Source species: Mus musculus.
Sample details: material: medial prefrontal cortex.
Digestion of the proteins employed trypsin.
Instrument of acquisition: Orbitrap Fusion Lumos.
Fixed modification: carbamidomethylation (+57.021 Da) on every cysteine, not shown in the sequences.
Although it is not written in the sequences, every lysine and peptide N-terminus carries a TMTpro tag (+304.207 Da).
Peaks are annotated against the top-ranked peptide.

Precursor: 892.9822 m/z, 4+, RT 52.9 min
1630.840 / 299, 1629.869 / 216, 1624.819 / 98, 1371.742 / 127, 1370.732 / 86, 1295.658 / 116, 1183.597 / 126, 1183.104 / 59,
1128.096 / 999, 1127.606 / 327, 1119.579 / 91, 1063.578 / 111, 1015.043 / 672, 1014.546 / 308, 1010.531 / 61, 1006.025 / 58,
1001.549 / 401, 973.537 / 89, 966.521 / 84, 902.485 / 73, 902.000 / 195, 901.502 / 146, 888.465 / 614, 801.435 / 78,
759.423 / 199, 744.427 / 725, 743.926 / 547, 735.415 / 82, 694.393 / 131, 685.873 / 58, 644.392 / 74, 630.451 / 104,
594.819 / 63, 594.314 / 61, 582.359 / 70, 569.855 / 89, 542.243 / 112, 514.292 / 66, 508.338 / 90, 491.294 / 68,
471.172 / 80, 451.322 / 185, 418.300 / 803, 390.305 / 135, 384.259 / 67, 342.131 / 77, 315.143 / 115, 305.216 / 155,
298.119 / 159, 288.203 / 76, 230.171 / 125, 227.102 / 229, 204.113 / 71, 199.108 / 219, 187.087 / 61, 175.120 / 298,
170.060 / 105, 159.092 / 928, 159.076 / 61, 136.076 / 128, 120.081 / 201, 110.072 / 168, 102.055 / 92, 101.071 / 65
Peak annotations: 175.120 -> y1, 966.521 -> y8, 1063.578 -> y9, 694.393 -> y12(2+), 743.926 -> y13(2+), 801.435 -> y14(2+), 901.502 -> y16(2+), 1014.546 -> y18(2+), 1127.606 -> y20(2+), 418.300 -> b1, 644.392 -> b3, 759.423 -> b4, 888.465 -> b5, 1001.549 -> b6, 1370.732 -> y12-NH3, 685.873 -> y12-NH3(2+), 735.415 -> y13-NH3(2+), 1006.025 -> y18-NH3(2+), 1183.104 -> y21-NH3(2+), 1624.819 -> b26-NH3(2+), 390.305 -> a1, 199.108 -> int. PE-CO, 227.102 -> int. PE, 342.131 -> int. PED, 471.172 -> int. PEDE, 542.243 -> int. PESLD, 101.071 -> immonium Q, 102.055 -> immonium E, 120.081 -> immonium F, 159.092 -> immonium W, 305.216 -> tag ion, 744.427 -> y13(2+) isotope, 902.000 -> y16(2+) isotope, 1015.043 -> y18(2+) isotope, 1183.597 -> y21-NH3(2+) isotope, 1371.742 -> y12-NH3 isotope
What it could be:
1) IPEDEIWQPEPESLDVPARPITSTFLER (90%)
Theoretical neutral mass: 3567.8422 Da
Mass error: +16.1 ppm
Backbone bonds with an ion: 14 of 27
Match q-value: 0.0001
Measured neutral mass: 3567.900 Da